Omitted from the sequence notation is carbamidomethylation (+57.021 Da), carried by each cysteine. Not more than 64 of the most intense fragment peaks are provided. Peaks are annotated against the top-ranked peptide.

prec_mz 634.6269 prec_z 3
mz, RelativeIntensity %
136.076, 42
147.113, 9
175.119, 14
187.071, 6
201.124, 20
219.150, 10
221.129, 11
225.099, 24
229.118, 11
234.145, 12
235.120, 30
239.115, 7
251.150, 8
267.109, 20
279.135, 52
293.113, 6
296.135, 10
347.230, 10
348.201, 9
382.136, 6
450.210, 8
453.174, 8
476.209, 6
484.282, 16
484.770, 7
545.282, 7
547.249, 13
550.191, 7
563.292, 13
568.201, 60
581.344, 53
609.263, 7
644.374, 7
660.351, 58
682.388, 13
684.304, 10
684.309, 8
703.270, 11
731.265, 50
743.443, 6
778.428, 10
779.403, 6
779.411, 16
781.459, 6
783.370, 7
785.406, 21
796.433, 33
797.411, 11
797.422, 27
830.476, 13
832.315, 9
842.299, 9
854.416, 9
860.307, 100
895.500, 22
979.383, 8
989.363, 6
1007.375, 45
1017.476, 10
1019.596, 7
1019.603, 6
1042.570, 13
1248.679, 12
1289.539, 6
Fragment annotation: 136.076 [imm(Y)] | 147.113 [y1] | 187.071 [int DA] | 201.124 [int IS] | 234.145 [y2] | 235.120 [int PH] | 239.115 [a2] | 251.150 [int HI] | 267.109 [b2] | 293.113 [int YE] | 347.230 [y3] | 348.201 [int PHI] | 382.136 [b3] | 450.210 [int NTPH] | 453.174 [b4] | 550.191 [b5-H2O] | 568.201 [b5] | 581.344 [y5] | 682.388 [y6] | 703.270 [a6] | 731.265 [b6] | 778.428 [y7-H2O] | 779.403 [y7-NH3] | 796.433 [y7] | 832.315 [a7] | 842.299 [b7-H2O] | 860.307 [b7] | 895.500 [y8] | 979.383 [a8] | 989.363 [b8-H2O] | 1007.375 [b8] | 1042.570 [y9]
Assignment: HEDADYEFVNTPHISK (0.99)
Molecular formula: C84H120N22O29; Monoisotopic mass: 1900.8592 Da; Mass error: -0.1 ppm; Bond coverage: 13 of 15; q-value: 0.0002; From protein: Threonine--tRNA ligase (thrS1, A0ABY3ZA50); Position in protein: 303-318; Species: Streptomyces rimosus; Order taken from the database: H1-E2, P12-H13

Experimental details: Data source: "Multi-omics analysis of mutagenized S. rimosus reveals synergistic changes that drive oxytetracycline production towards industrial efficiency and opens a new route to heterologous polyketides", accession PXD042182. Source organism: Streptomyces rimosus subsp. rimosus. Experimental condition: material: cells. Peptides were generated by digestion with trypsin. Recorded on Q Exactive HF. Where isotope peaks gave a fragment's charge, it was converted to its singly charged m/z.